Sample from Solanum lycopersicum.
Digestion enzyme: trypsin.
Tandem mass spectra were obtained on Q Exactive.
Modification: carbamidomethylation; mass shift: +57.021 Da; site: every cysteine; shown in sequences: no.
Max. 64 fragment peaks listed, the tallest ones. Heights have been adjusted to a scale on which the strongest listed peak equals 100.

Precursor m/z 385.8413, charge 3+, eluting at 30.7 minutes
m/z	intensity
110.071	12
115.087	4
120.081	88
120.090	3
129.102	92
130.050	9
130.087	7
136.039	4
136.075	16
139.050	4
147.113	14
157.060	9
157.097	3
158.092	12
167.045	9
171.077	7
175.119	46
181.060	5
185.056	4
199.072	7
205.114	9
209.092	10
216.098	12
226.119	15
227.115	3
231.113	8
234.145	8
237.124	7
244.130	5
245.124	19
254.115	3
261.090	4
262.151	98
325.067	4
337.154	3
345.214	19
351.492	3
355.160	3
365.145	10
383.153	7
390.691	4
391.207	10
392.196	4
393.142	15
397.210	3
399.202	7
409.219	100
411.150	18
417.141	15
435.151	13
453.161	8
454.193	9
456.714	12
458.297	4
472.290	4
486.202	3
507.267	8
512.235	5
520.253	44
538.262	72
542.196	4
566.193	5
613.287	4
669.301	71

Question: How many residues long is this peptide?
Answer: 9 residues long.

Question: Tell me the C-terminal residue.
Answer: Arginine, i.e. R.

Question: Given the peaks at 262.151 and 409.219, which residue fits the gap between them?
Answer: The peaks are 147.068 apart, matching phenylalanine (F) with residue mass 147.068.

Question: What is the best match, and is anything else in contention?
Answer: NEDKMEFSR
Certainty: confident, 99%

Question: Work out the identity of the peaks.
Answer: 175.119 y1 | 262.151 y2 | 409.219 y3 | 205.114 y3(2+) | 538.262 y4 | 669.301 y5 | 399.202 y6(2+) | 456.714 y7(2+) | 158.092 y1-NH3 | 245.124 y2-NH3 | 391.207 y3-H2O | 392.196 y3-NH3 | 520.253 y4-H2O | 390.691 y6-NH3(2+) | 512.235 y8-H2O(2+) | 365.145 b6-H2O(2+) | 216.098 a2 | 244.130 DK internal | 261.090 ME internal | 120.081 imm. F

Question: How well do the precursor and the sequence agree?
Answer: Using the theoretical m/z of 385.8415, one obtains an error of -0.5 ppm.